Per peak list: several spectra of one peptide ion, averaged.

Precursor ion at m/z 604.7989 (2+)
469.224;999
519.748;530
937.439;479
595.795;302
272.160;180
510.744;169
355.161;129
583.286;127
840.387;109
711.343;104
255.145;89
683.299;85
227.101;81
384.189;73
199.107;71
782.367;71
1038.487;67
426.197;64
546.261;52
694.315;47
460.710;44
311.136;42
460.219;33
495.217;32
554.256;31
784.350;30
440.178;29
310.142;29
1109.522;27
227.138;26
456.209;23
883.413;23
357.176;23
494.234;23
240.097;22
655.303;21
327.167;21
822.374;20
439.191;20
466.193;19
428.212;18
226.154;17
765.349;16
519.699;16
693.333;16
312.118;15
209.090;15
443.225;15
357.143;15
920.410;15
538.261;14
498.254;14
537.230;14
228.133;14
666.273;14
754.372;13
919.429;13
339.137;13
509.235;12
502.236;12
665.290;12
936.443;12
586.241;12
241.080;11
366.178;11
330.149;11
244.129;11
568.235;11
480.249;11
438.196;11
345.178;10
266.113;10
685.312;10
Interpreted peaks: 255.145 = y2 +VH | 384.189 = y3 +E | 583.286 = y5 +AQ | 711.343 = y6 +Q | 840.387 = y7 +E | 937.439 = y8 +P | 469.224 = y8++ | 1038.487 = y9 +T | 519.748 = y9++ | 1109.522 = y10 +A | 272.160 = b3 +VAT | 498.254 = b5 +PE | 366.178 = y3-H2O | 494.234 = y4-H2O | 495.217 = y4-NH3 | 693.333 = y6-H2O | 694.315 = y6-NH3 | 822.374 = y7-H2O | 919.429 = y8-H2O | 920.410 = y8-NH3 | 460.219 = y8-H2O++ | 460.710 = y8-NH3++ | 510.744 = y9-H2O++ | 546.261 = y10-H2O++ | 480.249 = b5-H2O | 936.443 = b9-H2O | 595.795 = parent-H2O++ | 199.107 = internal-TP | 209.090 = internal-PE-H2O | 227.101 = internal-PE | 355.161 = internal-PEQ | 357.176 = internal-QEV | 426.197 = internal-PEQA | 428.212 = internal-AQEV | 456.209 = internal-TPEQ | 554.256 = internal-PEQAQ | 683.299 = internal-PEQAQE
Hits:
1) VATPEQAQEVH, probability 0.99
Mods: none
Calculated mass: 1207.5833 Da
Cleavages seen: 8 of 10
Order taken from the database: A7-Q8, V10-H11

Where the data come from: Source species: Zea mays. Dissociation method: CID.